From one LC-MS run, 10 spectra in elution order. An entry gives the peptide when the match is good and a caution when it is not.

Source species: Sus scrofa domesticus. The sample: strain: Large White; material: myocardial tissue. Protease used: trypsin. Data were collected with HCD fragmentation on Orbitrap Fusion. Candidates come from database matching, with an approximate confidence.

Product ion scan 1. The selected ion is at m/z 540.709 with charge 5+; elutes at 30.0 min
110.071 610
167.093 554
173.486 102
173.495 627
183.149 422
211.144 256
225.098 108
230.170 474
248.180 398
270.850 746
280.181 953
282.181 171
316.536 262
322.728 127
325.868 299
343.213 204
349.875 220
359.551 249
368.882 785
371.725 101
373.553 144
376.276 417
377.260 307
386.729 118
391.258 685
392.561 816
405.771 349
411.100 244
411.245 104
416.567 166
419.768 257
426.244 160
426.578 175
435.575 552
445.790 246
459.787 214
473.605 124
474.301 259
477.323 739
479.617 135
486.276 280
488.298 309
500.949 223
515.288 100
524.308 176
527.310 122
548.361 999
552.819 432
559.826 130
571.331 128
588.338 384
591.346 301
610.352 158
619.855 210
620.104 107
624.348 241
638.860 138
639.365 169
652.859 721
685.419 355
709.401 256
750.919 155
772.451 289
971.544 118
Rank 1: (+229.16)-K(+229.16)GHH(+57.02)EAELTPLAQSHATK(+229.16) [50%]; or (+229.16)-K(+229.16)GH(+57.02)HEAELTPLAQSHATK(+229.16) [20%]
Too few site-determining ions to place the modification firmly.
Matched peaks for the first candidate: 376.276: y1 | 477.323: y2 | 548.361: y3 | 685.419: y4 | 343.213: y4^2+ | 772.451: y5 | 386.729: y5^2+ | 971.544: y7 | 486.276: y7^2+ | 591.346: y9^2+ | 322.728: b2^2+ | 391.258: b3^2+ | 488.298: b4^2+ | 325.868: b4^3+ | 552.819: b5^2+ | 368.882: b5^3+ | 588.338: b6^2+ | 392.561: b6^3+ | 652.859: b7^2+ | 435.575: b7^3+ | 709.401: b8^2+ | 750.919: b9-H2O^2+ | 183.149: internal PL-CO | 211.144: internal PL | 225.098: internal SH | 282.181: internal PLA | 110.071: imm. H | 230.170: cleaved tag

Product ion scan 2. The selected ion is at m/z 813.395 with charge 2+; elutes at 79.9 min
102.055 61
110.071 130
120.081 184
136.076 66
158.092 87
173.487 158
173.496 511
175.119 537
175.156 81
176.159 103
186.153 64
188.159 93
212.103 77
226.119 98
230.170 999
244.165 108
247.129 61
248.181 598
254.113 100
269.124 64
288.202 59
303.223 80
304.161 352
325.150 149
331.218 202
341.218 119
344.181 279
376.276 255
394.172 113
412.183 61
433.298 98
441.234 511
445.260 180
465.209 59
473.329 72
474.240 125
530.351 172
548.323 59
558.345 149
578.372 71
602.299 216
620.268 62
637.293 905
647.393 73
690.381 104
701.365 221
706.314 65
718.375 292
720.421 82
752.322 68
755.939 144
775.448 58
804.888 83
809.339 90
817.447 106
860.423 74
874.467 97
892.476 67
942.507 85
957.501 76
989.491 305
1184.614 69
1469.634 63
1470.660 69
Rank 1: (+229.16)-TNLC(+57.02)VGN(+0.98)GFEER [99%]
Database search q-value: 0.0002; Residues whose order the peaks leave open: G8-E10
Matched peaks: 175.119: y1 | 304.161: y2 | 637.293: y5 | 752.322: y6 | 809.339: y7 | 331.218: b1 | 445.260: b2 | 558.345: b3 | 718.375: b4 | 817.447: b5 | 874.467: b6 | 989.491: b7 | 158.092: y1-NH3 | 620.268: y5-NH3 | 303.223: a1 | 530.351: a3 | 690.381: a4 | 102.055: imm. E | 120.081: imm. F | 230.170: cleaved tag

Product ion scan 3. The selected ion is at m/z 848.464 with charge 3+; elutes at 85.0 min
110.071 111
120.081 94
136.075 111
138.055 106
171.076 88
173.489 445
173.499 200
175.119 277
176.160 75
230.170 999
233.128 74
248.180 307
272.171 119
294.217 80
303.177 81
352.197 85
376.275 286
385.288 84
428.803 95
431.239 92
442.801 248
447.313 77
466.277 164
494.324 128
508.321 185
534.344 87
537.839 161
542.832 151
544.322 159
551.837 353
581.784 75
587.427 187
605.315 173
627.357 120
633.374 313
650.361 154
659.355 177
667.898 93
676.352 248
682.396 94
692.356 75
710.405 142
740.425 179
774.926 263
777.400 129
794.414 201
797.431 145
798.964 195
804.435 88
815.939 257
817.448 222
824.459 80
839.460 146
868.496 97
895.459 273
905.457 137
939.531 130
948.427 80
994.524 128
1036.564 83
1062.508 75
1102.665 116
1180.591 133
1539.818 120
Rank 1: (+229.16)-K(+229.16)PISMSPYGEVTGSPSPPPR via the M+1 peak [99%]
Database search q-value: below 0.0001; Residues whose order the peaks leave open: P2-S4, P7-Y8, G13-S14, P15-S16
Matched peaks: 175.119: y1 | 272.171: y2 | 466.277: y4 | 650.361: y6 | 794.414: y8 | 895.459: y9 | 994.524: y10 | 1180.591: y12 | 587.427: b1 | 294.217: b1^2+ | 442.801: b4^2+ | 508.321: b5^2+ | 1102.665: b6 | 551.837: b6^2+ | 710.405: b9^2+ | 774.926: b10^2+ | 824.459: b11^2+ | 352.197: y3-NH3 | 542.832: b6-H2O^2+ | 136.075: imm. Y | 230.170: cleaved tag

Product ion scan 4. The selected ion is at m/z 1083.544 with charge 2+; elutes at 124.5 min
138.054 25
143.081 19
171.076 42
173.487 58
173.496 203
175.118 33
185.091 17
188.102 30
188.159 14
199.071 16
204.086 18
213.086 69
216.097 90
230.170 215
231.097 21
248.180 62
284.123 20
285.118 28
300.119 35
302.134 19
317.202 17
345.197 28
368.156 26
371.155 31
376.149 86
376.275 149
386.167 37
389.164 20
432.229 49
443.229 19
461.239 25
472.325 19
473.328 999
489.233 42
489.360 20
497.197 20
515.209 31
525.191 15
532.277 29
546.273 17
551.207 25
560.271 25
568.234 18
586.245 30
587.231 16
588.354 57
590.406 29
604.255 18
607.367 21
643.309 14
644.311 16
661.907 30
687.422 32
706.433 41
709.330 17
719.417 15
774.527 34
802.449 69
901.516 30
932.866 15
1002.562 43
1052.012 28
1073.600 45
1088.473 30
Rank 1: (+229.16)-SDGGYTYDTSDLATIK(+229.16) via the M+1 peak [85%]
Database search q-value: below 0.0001; Residues whose order the peaks leave open: T6-D8, T9-D11, L12-A13
Matched peaks: 376.275: y1 | 489.360: y2 | 590.406: y3 | 774.527: y5 | 317.202: b1 | 432.229: b2 | 546.273: b4 | 709.330: b5 | 1088.473: b8 | 230.170: cleaved tag

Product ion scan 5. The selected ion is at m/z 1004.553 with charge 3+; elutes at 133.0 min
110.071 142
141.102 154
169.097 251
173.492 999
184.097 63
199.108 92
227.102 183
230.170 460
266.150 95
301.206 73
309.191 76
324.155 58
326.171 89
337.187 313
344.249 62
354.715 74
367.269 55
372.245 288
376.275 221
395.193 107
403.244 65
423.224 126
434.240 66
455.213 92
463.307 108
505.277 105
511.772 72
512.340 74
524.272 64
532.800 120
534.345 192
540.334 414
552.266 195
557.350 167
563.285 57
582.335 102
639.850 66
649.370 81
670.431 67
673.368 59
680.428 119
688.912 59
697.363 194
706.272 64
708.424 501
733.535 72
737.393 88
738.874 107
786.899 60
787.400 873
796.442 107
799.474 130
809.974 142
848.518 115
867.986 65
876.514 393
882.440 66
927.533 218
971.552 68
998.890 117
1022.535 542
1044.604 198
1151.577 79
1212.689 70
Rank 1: (+229.16)-VK(+100.02)LEQHVDDLEGSLEQEK(+229.16)K(+229.16) [90%]
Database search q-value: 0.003; Residues whose order the peaks leave open: V1-K2, L10-E11, G12-E17
Matched peaks: 376.275: y1 | 733.535: y2 | 367.269: y2^2+ | 688.912: y8^2+ | 809.974: y10^2+ | 557.350: b2 | 670.431: b3 | 799.474: b4 | 927.533: b5 | 532.800: b6^2+ | 582.335: b7^2+ | 639.850: b8^2+ | 697.363: b9^2+ | 998.890: precursor-NH3^3+ | 110.071: imm. H | 230.170: cleaved tag

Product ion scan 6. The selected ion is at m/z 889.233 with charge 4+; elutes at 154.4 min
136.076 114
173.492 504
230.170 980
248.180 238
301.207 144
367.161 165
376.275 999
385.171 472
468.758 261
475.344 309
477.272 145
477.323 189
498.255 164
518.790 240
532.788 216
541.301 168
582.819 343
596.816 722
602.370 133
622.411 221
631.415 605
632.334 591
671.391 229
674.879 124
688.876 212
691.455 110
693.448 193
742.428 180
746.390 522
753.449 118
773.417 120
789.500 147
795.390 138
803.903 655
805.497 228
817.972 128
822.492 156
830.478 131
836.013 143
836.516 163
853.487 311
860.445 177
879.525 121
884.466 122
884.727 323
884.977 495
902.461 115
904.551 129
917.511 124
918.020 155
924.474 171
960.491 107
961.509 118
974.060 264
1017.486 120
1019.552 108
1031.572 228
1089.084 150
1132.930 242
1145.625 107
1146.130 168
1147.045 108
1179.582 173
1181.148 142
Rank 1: (+229.16)-ALQEAHQQT(+27.99)LDDLQAEEDK(+229.16)VNTLTK(+229.16) [85%]
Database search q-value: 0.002; Residues whose order the peaks leave open: L2-E4, H6-T9, E17-D18, K19-V20, T22-L23
Matched peaks: 376.275: y1 | 477.323: y2 | 691.455: y4 | 805.497: y5 | 631.415: y7^2+ | 753.449: y9^2+ | 817.972: y10^2+ | 853.487: y11^2+ | 917.511: y12^2+ | 974.060: y13^2+ | 1031.572: y14^2+ | 1089.084: y15^2+ | 1145.625: y16^2+ | 301.207: b1 | 671.391: b4 | 742.428: b5 | 960.491: b15^2+ | 1147.045: b18^2+ | 622.411: y7-H2O^2+ | 795.390: b12-H2O^2+ | 884.727: precursor-H2O^4+ | 884.977: precursor-NH3^4+ | 230.170: cleaved tag | 918.020: y12^2+ isotope | 1146.130: y16^2+ isotope

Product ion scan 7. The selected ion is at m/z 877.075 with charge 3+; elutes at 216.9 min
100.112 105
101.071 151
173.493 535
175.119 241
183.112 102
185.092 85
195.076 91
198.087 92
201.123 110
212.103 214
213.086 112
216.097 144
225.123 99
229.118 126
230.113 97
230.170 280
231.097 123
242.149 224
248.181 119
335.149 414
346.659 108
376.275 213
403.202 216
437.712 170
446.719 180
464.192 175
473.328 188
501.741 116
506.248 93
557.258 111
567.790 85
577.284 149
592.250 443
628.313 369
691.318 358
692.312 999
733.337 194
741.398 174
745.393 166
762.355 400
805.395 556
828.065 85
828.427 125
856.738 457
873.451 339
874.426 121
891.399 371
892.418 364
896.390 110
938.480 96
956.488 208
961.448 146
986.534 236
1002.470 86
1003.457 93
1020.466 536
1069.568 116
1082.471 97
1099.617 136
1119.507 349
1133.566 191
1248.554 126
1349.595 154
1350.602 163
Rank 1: (+229.16)-M(+15.99)ESDLTQLQSEVEEAVQEC(+57.02)R via the M+3 peak [50%]; or (+229.16)-M(+15.99)ESDLTQ(+0.98)LQSEVEEAVQEC(+57.02)R via the M+2 peak [30%]; or (+229.16)-M(+15.99)ESDLTQLQ(+0.98)SEVEEAVQEC(+57.02)R via the M+2 peak [20%]
The 1 Da shift has two readings: isotope or deamidation.
Matched peaks for the first candidate: 175.119: y1 | 335.149: y2 | 464.192: y3 | 592.250: y4 | 691.318: y5 | 762.355: y6 | 891.399: y7 | 1119.507: y9 | 1248.554: y10 | 506.248: b2 | 101.071: imm. Q | 230.170: cleaved tag

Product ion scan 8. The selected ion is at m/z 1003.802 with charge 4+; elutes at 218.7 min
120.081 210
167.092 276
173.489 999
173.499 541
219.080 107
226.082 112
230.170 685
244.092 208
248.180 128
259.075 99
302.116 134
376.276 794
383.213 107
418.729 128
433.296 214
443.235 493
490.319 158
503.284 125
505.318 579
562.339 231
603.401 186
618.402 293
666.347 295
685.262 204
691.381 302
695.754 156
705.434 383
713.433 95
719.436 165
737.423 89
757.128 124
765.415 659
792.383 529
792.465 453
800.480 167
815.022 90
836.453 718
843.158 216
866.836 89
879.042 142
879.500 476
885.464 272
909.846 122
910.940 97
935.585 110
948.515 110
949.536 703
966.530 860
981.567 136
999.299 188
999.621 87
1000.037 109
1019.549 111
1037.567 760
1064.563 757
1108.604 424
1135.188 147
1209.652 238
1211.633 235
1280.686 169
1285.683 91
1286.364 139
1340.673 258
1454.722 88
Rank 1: (+229.16)-K(+229.16)QLEAEK(+229.16)LELQSALEEAEASLEH(+57.02)EEGK(+229.16) [75%]
Matched peaks: 376.276: y1 | 433.296: y2 | 562.339: y3 | 691.381: y4 | 885.464: y5 | 443.235: y5^2+ | 879.042: b9^2+ | 935.585: b10^2+ | 999.621: b11^2+ | 695.754: b12^3+ | 719.436: b13^3+ | 1135.188: b14^2+ | 757.128: b14^3+ | 843.158: b16^3+ | 866.836: b17^3+ | 909.846: b18^3+ | 999.299: precursor-H2O^4+ | 230.170: cleaved tag

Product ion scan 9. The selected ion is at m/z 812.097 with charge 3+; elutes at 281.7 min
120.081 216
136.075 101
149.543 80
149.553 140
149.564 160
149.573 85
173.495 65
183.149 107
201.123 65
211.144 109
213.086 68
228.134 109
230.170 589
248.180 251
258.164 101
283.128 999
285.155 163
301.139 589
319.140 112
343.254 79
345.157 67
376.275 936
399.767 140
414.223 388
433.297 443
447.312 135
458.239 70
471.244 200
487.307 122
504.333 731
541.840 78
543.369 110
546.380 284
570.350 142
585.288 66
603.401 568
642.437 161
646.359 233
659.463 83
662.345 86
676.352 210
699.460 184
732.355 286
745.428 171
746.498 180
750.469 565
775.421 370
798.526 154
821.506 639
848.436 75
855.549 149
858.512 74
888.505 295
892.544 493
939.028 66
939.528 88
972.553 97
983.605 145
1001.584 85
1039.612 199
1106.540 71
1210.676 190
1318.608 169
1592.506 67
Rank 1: (+229.16)-DLSMVILLPDSIEDESTGLR via the M+2 peak [65%]; or (+229.16)-LLAEM(+15.99)DSQFDSTTGFLGK(+229.16) [5%]
The fragments do not clearly separate these candidates.
Matched peaks for the first candidate: 662.345: y6 | 1106.540: y10 | 1318.608: y12 | 676.352: b4 | 775.421: b5 | 888.505: b6 | 1001.584: b7 | 230.170: cleaved tag

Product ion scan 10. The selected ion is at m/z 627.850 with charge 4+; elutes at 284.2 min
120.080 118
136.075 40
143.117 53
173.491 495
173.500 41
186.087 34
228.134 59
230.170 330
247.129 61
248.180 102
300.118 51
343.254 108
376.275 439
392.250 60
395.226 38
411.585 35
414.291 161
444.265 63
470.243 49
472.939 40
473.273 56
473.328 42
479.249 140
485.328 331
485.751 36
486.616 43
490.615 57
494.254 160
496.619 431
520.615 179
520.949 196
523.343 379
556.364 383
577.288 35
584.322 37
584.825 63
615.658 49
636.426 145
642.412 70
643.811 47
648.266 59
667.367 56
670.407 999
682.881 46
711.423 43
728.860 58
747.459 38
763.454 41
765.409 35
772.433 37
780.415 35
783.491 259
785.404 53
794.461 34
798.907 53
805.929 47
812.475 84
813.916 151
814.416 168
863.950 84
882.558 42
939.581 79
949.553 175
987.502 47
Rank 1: (+229.16)-IAAANLVGIGLPSDPSELFK(+229.16), carrying a calcium ion in place of two protons (+37.947 Da) at an undetermined site [90%]
Matched peaks: 376.275: y1 | 523.343: y2 | 636.426: y3 | 949.553: y6 | 643.811: y9^2+ | 728.860: y11^2+ | 785.404: y12^2+ | 813.916: y13^2+ | 343.254: b1 | 414.291: b2 | 485.328: b3 | 556.364: b4 | 670.407: b5 | 783.491: b6 | 882.558: b7 | 939.581: b8 | 747.459: y4-H2O | 642.412: a5 | 186.087: internal AN | 228.134: internal NL | 120.080: imm. F | 230.170: cleaved tag | 814.416: y13^2+ isotope